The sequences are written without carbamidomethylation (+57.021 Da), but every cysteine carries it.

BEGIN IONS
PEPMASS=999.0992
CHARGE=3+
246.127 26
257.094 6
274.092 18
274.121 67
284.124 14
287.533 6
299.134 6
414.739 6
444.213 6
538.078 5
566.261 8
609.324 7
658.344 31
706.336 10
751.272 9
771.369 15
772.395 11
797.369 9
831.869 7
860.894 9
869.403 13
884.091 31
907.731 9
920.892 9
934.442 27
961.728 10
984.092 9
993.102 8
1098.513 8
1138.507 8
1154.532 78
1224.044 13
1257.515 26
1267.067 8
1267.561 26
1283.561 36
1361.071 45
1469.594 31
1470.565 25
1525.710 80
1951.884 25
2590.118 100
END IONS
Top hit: LCMGSGLNLCEPNNKEGYYGYTGAFR, carrying an aluminium ion in place of three protons (+23.958 Da) at an undetermined site [toss-up]
Precursor neutral mass: 2994.276 Da
Labelled peaks: a2 at 246.127; b2 at 274.121; y12^2 at 706.336; y7 at 771.369; y8 at 934.442; precursor-H2O^3 at 993.102; y10 at 1154.532; y21^2 at 1224.044; y22^2 at 1267.561; y11 at 1283.561; b13 at 1470.565; y13 at 1525.710

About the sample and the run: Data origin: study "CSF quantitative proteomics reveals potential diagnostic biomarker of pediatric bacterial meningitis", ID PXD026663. In terms of species, the sample is from Homo sapiens. The sample: material: cerebrospinal fluid. Enzymatic digestion was performed using trypsin. Instrument: Q Exactive. Charge deconvolution was applied to those fragments whose charge was readable.